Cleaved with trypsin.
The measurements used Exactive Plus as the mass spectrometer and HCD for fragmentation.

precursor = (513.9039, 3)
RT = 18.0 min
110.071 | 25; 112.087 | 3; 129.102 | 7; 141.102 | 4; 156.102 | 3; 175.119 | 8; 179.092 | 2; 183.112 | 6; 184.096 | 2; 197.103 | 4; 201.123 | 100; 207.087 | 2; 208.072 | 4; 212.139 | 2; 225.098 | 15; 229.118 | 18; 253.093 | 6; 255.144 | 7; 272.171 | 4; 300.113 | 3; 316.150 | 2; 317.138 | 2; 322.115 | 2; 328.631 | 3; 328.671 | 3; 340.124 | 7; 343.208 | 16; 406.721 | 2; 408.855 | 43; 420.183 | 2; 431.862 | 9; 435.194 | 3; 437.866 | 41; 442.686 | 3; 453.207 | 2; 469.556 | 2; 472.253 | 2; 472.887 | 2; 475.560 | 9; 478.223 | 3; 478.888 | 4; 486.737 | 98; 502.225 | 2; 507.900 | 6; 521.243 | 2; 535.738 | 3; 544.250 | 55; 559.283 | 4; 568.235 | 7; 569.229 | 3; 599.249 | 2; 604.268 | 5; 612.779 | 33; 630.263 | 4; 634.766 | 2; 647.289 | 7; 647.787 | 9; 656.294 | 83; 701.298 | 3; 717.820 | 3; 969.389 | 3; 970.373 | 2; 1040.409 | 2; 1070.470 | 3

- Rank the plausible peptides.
  DLSHN[Deamidated]C[Carbamidomethyl]RPSEAPR
Estimated probability: 0.99
Other possibilities: none close

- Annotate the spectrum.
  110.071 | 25 immonium H; 112.087 | 3 immonium R-NH3; 129.102 | 7 unknown; 141.102 | 4 unknown; 156.102 | 3 unknown; 175.119 | 8 y1; 179.092 | 2 unknown; 183.112 | 6 unknown; 184.096 | 2 unknown; 197.103 | 4 SH-CO internal; 201.123 | 100 a2; 207.087 | 2 SH-H2O internal; 208.072 | 4 unknown; 212.139 | 2 unknown; 225.098 | 15 SH internal; 229.118 | 18 b2; 253.093 | 6 HN[Deamidated] internal; 255.144 | 7 y2-NH3; 272.171 | 4 y2; 300.113 | 3 unknown; 316.150 | 2 b3; 317.138 | 2 C[Carbamidomethyl]R internal; 322.115 | 2 SHN[Deamidated]-H2O internal; 328.631 | 3 unknown; 328.671 | 3 y6++; 340.124 | 7 SHN[Deamidated] internal; 343.208 | 16 y3; 406.721 | 2 y7++; 408.855 | 43 y10+++; 420.183 | 2 unknown; 431.862 | 9 unknown; 435.194 | 3 b4-H2O; 437.866 | 41 y11+++; 442.686 | 3 b7++; 453.207 | 2 b4; 469.556 | 2 unknown; 472.253 | 2 y4; 472.887 | 2 unknown; 475.560 | 9 y12+++; 478.223 | 3 y8-NH3++; 478.888 | 4 unknown; 486.737 | 98 y8++; 502.225 | 2 unknown; 507.900 | 6 p-H2O+++; 521.243 | 2 unknown; 535.738 | 3 y9-NH3++; 544.250 | 55 y9++; 559.283 | 4 y5; 568.235 | 7 b5; 569.229 | 3 unknown; 599.249 | 2 b10++; 604.268 | 5 y10-NH3++; 612.779 | 33 y10++; 630.263 | 4 unknown; 634.766 | 2 b11++; 647.289 | 7 y11-H2O++; 647.787 | 9 y11-NH3++; 656.294 | 83 y11++; 701.298 | 3 unknown; 717.820 | 3 unknown; 969.389 | 3 unknown; 970.373 | 2 unknown; 1040.409 | 2 unknown; 1070.470 | 3 y9-NH3